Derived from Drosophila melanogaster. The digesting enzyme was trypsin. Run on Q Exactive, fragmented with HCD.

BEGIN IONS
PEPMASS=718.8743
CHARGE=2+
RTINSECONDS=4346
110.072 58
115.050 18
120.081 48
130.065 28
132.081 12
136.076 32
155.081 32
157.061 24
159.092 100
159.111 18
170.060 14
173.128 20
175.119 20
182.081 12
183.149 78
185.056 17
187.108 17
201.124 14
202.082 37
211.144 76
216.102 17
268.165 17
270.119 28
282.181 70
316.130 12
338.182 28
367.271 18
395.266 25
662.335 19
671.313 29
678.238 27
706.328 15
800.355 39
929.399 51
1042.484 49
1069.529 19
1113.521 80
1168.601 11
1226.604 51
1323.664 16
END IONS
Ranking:
  IPLALEEGFEYR (confidence 0.99)
PTMs: none
Formula: C67H101N15O20
Mass error: -0.5 ppm
Intensity explained: 56%
Backbone bonds with an ion: 9 of 11
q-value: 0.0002
Neutral mass: 1435.734 Da
Stretches of unproven order: G8-E10
Ions assigned: 120.081 (imm F); 136.076 (imm Y); 175.119 (y1); 183.149 (a2); 211.144 (b2); 282.181 (int. PLA); 338.182 (y2); 367.271 (a4); 395.266 (b4); 662.335 (y11++); 671.313 (y5); 800.355 (y6); 929.399 (y7); 1042.484 (y8); 1113.521 (y9); 1226.604 (y10); 1323.664 (y11)